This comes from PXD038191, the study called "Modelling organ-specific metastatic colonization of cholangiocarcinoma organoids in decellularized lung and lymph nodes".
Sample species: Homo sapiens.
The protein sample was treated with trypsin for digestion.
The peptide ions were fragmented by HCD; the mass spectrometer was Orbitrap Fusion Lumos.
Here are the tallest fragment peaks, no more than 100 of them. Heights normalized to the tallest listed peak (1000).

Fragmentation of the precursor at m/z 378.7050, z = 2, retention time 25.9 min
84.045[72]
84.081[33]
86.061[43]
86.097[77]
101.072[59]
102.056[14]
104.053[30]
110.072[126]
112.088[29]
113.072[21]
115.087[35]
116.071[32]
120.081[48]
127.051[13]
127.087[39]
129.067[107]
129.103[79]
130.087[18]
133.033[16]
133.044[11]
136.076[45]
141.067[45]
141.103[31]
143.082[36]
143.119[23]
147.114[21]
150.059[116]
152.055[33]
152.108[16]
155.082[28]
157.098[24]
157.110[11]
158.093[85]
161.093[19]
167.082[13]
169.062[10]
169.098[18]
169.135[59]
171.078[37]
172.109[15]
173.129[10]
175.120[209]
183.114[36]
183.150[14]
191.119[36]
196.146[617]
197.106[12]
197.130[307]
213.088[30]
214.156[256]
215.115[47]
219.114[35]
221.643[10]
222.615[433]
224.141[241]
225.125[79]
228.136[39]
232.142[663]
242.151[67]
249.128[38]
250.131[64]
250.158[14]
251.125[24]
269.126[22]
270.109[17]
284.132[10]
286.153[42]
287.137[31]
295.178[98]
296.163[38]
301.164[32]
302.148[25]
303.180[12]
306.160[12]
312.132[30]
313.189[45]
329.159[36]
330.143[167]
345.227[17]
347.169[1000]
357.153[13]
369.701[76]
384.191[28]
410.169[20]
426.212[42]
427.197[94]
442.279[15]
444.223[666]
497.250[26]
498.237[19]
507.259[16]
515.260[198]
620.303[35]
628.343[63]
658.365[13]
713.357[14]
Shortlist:
* QLAPDGR: confident, 99%
Chemical formula: C31H53N11O11 | Calculated mass: 755.3926 Da | Error: +3.8 ppm | Cleavages seen: 6 of 6 | Protein: Nephronectin (NPNT, Q6UXI9) | Precursor neutral mass: 755.395 Da
Peak annotations:
175.120  y1
232.142  y2
347.169  y3
444.223  y4
222.615  y4 2+
515.260  y5
628.343  y6
242.151  b2
313.189  b3
157.110  y1-H2O
158.093  y1-NH3
215.115  y2-NH3
329.159  y3-H2O
330.143  y3-NH3
426.212  y4-H2O
427.197  y4-NH3
497.250  y5-H2O
498.237  y5-NH3
249.128  y5-H2O 2+
306.160  y6-NH3 2+
224.141  b2-H2O
225.125  b2-NH3
295.178  b3-H2O
296.163  b3-NH3
507.259  b5-H2O
101.072  a1
214.156  a2
369.701  precursor-H2O 2+
141.103  internal AP-CO
169.098  internal AP
213.088  internal PD
270.109  internal PDG
84.045  immonium Q-NH3
86.097  immonium L/I
112.088  immonium R-NH3